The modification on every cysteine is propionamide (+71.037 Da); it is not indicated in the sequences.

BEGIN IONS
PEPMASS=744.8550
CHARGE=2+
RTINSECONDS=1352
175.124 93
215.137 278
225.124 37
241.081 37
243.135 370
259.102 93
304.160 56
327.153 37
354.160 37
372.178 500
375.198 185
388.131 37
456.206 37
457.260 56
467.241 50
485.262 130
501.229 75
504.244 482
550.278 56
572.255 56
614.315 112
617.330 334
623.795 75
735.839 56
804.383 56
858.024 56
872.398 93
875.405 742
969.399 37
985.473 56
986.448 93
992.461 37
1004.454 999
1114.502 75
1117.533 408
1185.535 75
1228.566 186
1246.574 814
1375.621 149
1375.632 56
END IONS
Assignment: IEELEEELEAER
Estimated probability: 50%
Next best: IEELEEEIEAER (confidence 50%)
I/L variants: identical fragment masses.
Interpreted peaks (best match): 215.14 [a2+], 225.12 [b2-H2O+], 243.14 [b2+], 304.16 [y2+], 354.16 [b3-H2O+], 372.18 [b3+], 375.20 [y3+], 467.24 [b4-H2O+], 485.26 [b4+], 504.24 [y4+], 550.28 [y9-H2O++], 614.32 [b5+], 617.33 [y5+], 623.80 [y10++], 735.84 [precursor-H2O++], 872.40 [b7+], 875.41 [y7+], 985.47 [b8+], 986.45 [y8-H2O+], 1004.45 [y8+], 1114.50 [b9+], 1117.53 [y9+], 1185.54 [b10+], 1228.57 [y10-H2O+], 1246.57 [y10+], 1375.62 [y11+]

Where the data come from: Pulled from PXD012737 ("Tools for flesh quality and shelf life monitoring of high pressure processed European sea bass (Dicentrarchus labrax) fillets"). Organism: Dicentrarchus labrax. Experimental condition: run type: pooled QC. The peptides come from proteins digested with trypsin. Instrument: TripleTOF 5600.